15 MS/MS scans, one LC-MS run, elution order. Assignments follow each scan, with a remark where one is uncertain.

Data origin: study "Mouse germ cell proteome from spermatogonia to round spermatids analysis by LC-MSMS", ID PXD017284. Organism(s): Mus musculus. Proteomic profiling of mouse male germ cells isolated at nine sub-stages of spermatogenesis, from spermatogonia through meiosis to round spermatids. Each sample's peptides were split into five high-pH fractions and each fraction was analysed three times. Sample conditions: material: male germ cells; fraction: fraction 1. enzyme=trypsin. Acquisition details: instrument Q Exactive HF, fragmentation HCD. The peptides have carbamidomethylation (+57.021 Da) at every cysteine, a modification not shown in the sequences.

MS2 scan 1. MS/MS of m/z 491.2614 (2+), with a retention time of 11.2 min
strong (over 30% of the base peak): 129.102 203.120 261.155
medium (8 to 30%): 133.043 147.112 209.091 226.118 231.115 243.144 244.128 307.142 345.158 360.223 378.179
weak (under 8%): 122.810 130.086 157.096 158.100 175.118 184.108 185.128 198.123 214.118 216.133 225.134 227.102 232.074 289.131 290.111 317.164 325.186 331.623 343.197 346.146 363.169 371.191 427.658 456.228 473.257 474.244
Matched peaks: no ion series assigned
Proposed peptides: no confident match
Observed mass: 980.508 Da

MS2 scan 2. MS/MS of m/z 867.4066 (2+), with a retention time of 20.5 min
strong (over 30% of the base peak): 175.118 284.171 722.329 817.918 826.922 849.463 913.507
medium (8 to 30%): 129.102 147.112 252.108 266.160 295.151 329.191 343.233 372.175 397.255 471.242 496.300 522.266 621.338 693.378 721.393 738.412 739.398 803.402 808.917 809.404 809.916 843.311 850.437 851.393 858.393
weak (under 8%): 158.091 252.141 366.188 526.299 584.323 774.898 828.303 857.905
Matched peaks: no ion series assigned
Proposed peptides: no confident match
Observed mass: 1732.799 Da

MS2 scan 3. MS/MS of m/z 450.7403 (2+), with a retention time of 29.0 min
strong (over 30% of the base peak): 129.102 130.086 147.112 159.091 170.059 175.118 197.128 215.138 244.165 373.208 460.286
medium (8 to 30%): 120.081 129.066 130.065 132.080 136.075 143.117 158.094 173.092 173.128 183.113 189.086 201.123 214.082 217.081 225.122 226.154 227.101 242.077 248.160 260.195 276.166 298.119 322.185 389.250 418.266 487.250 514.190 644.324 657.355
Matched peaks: y1-H2O = 129.102, y1-NH3 = 130.086, y1 = 147.112, y2-H2O = 226.154, y2 = 244.165, y3 = 373.208
Proposed peptides:
- KEGNVEPK (prob. 45%)
- something unlisted (prob. 55%)
Observed mass: 899.466 Da

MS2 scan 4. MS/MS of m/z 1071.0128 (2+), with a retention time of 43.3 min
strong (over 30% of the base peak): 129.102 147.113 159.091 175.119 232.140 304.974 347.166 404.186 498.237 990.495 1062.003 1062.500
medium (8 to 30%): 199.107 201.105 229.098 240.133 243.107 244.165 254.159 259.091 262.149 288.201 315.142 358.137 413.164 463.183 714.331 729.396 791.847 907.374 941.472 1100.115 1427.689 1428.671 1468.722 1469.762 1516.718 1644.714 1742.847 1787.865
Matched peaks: no ion series assigned
Proposed peptides: not identified
Observed mass: 2140.011 Da

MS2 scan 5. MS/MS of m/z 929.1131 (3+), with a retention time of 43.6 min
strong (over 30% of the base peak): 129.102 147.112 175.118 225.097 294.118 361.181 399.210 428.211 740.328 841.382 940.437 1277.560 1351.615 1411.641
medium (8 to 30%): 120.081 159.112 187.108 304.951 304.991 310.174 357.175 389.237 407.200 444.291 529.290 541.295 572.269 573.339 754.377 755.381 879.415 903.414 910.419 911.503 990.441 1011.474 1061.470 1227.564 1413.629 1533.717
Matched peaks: no ion series assigned
Proposed peptides: unknown
Observed mass: 2784.317 Da

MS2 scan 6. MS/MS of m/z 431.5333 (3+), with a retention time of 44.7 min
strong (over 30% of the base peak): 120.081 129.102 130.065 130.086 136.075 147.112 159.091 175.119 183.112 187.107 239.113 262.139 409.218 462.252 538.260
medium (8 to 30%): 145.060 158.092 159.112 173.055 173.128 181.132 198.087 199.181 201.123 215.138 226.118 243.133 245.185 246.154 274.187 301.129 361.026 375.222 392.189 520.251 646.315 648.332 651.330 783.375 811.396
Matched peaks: y1-H2O = 129.102, y1-NH3 = 130.086, y1 = 147.112, a2 = 159.112, b2 = 187.107, y2 = 262.139, y3 = 375.222
Proposed peptides:
- SVASDDVEDLDK (prob. 45%)
- something unlisted (prob. 55%)
Observed mass: 1291.578 Da

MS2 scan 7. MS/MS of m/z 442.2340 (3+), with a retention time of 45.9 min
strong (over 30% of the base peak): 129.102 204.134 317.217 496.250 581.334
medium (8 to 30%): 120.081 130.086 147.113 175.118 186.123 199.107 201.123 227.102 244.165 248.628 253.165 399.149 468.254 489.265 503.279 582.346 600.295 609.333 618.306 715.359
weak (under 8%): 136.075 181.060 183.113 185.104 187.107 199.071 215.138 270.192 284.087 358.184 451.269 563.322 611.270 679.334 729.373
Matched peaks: Imm-F = 120.081, y1-H2O = 129.102, y1-NH3 = 130.086, y1 = 147.113, y3 = 317.217
Proposed peptides:
- KEFQKAM[Oxidation]EGLK (prob. 40%)
- KSDGKGGYVIDGK with an M+1 precursor (prob. 5%)
- something unlisted (prob. 55%)
Observed mass: 1323.680 Da

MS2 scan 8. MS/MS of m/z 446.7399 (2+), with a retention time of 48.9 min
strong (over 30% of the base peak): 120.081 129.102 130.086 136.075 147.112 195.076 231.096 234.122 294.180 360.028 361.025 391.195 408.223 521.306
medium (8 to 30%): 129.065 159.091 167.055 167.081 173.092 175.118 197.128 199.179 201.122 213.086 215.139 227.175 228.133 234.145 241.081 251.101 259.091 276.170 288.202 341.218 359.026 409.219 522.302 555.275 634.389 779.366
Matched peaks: Imm-F = 120.081, y1-H2O = 129.102, y1-NH3 = 130.086, y1 = 147.112, internal-LI-CO = 199.179, internal-LI = 227.175, internal-IN = 228.133, a2 = 231.096, b2-H2O = 241.081, b2 = 259.091, y2-H2O = 276.170, y2 = 294.180, internal-LIN = 341.218, y3-NH3 = 391.195, y3 = 408.223, y4 = 521.306, y5 = 634.389
Proposed peptides:
- EELINFK (prob. 90%)
Theoretical neutral mass: 891.4702 Da
Cleavages seen: 5 of 6
Observed mass: 891.465 Da
Order not fixed by the main ion series: none

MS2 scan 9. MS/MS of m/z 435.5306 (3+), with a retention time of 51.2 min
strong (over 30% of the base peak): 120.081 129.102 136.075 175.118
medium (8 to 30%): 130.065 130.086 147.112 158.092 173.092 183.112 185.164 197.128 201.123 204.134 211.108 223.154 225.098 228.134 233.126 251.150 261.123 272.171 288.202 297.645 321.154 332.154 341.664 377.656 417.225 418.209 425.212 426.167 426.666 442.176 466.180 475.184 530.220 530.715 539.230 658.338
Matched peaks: no ion series assigned
Proposed peptides: not identified
Observed mass: 1303.570 Da

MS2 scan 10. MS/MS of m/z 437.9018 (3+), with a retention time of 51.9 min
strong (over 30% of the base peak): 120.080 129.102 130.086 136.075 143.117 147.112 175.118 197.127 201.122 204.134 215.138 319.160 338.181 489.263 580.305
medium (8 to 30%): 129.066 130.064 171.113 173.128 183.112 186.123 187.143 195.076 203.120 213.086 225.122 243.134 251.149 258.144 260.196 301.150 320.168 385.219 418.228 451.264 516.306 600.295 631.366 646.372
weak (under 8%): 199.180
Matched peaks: no ion series assigned
Proposed peptides: none found
Observed mass: 1310.684 Da

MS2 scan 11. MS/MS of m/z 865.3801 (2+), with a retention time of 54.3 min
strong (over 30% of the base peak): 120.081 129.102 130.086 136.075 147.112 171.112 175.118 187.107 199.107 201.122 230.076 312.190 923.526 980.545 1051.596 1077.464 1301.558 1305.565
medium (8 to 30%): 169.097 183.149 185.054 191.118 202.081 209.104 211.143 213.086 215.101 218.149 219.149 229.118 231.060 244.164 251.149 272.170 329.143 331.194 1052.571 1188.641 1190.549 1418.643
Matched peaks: no ion series assigned
Proposed peptides: unidentified
Observed mass: 1728.746 Da

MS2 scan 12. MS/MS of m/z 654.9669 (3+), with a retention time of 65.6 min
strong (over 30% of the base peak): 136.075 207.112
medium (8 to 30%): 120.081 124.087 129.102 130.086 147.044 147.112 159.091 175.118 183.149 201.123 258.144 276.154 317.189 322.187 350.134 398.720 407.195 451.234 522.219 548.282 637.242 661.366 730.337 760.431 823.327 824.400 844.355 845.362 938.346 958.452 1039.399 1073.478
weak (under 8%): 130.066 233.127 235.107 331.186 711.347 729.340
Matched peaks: no ion series assigned
Proposed peptides: no reliable match
Observed mass: 1961.879 Da

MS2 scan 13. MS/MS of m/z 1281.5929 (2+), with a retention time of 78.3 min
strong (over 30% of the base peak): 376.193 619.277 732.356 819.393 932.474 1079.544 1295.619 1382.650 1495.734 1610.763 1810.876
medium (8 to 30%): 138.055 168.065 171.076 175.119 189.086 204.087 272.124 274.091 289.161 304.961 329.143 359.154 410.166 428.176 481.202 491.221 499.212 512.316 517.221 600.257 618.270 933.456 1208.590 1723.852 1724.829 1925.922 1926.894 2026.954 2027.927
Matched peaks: no ion series assigned
Proposed peptides: none found
Observed mass: 2561.171 Da

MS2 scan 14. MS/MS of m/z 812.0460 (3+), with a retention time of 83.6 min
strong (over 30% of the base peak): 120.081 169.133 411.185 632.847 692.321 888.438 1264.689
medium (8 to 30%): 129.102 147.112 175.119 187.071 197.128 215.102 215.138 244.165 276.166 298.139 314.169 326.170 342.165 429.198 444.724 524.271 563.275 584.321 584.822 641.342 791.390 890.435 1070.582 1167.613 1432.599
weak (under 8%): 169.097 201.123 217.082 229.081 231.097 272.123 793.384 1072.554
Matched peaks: no ion series assigned
Proposed peptides: not identified
Observed mass: 2433.116 Da

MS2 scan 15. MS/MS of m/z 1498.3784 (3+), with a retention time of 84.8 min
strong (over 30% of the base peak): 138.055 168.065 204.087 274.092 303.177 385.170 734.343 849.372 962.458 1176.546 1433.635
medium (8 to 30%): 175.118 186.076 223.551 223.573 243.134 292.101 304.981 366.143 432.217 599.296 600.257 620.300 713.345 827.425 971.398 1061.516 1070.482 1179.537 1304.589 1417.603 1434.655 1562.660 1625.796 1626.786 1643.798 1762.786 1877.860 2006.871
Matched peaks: no ion series assigned
Proposed peptides: unknown
Observed mass: 4492.113 Da